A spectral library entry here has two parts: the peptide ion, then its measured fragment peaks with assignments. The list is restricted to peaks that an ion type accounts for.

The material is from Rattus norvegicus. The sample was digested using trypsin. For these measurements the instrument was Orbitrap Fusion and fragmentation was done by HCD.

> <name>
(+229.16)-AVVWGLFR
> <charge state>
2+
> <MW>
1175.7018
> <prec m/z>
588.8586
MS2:
120.081: 38 imm. F
158.092: 13 y1-NH3
159.092: 12 imm. W
175.119: 44 y1
230.170: 59 intact tag
244.108: 7 int(WG)
273.212: 17 a1
301.207: 35 b1
305.161: 26 y2-NH3
322.187: 6 y2
343.177: 8 int(VWG)
357.192: 8 int(WGL)
372.281: 13 a2
400.276: 50 b2
418.245: 5 y3-NH3
435.271: 5 y3
442.245: 5 int(VVWG)
471.350: 8 a3
475.266: 6 y4-NH3
492.293: 10 y4
499.345: 54 b3
657.429: 5 a4
661.346: 14 y5-NH3
678.372: 18 y5
685.424: 21 b4
742.445: 100 b5
777.440: 20 y6
827.535: 12 a6
855.529: 26 b6
876.508: 23 y7
END
Confidence: 99%

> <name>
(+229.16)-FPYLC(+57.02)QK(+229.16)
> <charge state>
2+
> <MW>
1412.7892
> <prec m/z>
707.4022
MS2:
120.081: 2 imm. F
136.076: 4 imm. Y
230.170: 100 intact tag
233.128: 14 int(PY-CO)
261.123: 11 int(PY)
274.122: 2 int(LC(+57.02))
289.096: 2 int(C(+57.02)Q)
349.244: 26 a1
374.208: 5 int(PYL)
376.276: 12 y1
377.239: 24 b1
474.292: 4 b2
486.324: 1 y2-H2O
487.308: 3 y2-NH3
504.335: 9 y2
534.238: 2 int(PYLC(+57.02))
609.360: 5 a3
637.355: 7 b3
647.339: 2 y3-NH3
664.365: 18 y3
722.444: 3 a4
750.439: 3 b4
777.450: 10 y4
910.471: 1 b5
940.512: 5 y5
1037.565: 21 y6
END
Confidence: 99%